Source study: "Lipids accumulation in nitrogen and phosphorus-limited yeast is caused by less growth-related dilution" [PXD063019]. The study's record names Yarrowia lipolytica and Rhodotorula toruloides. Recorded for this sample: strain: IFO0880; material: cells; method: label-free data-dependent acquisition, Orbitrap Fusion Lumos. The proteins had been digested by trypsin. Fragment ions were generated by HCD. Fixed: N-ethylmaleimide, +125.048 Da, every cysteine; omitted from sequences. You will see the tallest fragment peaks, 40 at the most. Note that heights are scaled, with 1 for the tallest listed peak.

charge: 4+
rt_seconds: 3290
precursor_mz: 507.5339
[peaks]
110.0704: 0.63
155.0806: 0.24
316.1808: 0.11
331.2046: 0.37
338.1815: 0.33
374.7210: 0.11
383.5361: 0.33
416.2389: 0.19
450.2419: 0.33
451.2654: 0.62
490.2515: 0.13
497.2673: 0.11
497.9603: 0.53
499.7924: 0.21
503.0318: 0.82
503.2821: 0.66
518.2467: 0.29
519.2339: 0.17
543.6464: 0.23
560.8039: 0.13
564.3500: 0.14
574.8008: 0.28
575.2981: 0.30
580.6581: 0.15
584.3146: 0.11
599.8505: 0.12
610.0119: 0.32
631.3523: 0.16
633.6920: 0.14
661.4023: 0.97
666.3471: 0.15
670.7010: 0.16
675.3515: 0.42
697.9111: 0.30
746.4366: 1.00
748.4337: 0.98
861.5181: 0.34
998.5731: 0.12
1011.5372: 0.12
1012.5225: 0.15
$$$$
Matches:
  QAAQHPPVTVHISPIIYR (confidence 99%)
Chemical formula: C93H147N27O24
Calculated monoisotopic mass: 2026.1112 Da
Matched intensity: 83%
Bonds covered: 13 of 17
Precursor neutral mass: 2026.106 Da
Residues whose order the peaks leave open: A3-Q4, P7-V8, T9-V10, Y17-R18
Assignments: 110.0704 is Imm-H, 331.2046 is y5 2+, 338.1815 is y2, 374.7210 is y6 2+, 451.2654 is y3, 497.9603 is y13 3+, 499.7924 is y8 2+, 503.0318 is p-H2O 4+, 503.2821 is p-NH3 4+, 518.2467 is b5-H2O, 519.2339 is b5-NH3, 543.6464 is y14 3+, 564.3500 is y4, 574.8008 is b11-H2O 2+, 575.2981 is b11-NH3 2+, 599.8505 is y10 2+, 610.0119 is y16 3+, 631.3523 is int PPVTVH, 633.6920 is y17 3+, 661.4023 is y5, 675.3515 is b13-NH3 2+, 697.9111 is y12 2+, 746.4366 is y13 2+, 748.4337 is y6, 861.5181 is y7, 998.5731 is y8, 1011.5372 is b10-H2O, 1012.5225 is b10-NH3